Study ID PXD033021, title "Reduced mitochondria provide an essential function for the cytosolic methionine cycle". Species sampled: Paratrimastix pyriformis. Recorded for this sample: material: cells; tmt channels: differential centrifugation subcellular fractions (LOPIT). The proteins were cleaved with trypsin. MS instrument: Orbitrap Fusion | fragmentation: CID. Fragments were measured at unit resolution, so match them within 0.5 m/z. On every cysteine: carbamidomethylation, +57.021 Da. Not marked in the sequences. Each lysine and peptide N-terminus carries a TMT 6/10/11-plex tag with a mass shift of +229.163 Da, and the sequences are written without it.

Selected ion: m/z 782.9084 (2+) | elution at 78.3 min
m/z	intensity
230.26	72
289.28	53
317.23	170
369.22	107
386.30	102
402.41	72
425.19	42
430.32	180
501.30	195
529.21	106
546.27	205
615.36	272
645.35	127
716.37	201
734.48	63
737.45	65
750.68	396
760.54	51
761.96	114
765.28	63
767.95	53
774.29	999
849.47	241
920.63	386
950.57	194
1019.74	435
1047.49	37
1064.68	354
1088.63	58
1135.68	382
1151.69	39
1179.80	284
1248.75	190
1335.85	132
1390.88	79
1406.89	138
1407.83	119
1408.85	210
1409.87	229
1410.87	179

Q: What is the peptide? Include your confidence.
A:
1. SLANYAAVCPNR (very high)

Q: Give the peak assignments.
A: 317.23 (b1); 369.22 (y3-NH3); 386.30 (y3); 402.41 (a2); 430.32 (b2); 501.30 (b3); 529.21 (y4-NH3); 546.27 (y4); 615.36 (b4); 645.35 (y5); 716.37 (y6); 760.54 (b5-H2O); 774.29 (prec-H2O^2+); 849.47 (b6); 920.63 (b7); 950.57 (y8); 1019.74 (b8); 1047.49 (y9-NH3); 1064.68 (y9); 1135.68 (y10); 1151.69 (a9); 1179.80 (b9); 1248.75 (y11); 1390.88 (b11)

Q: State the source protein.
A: Uncharacterized protein (PAPYR_8664, A0ABQ8UA89), residues 215 to 226.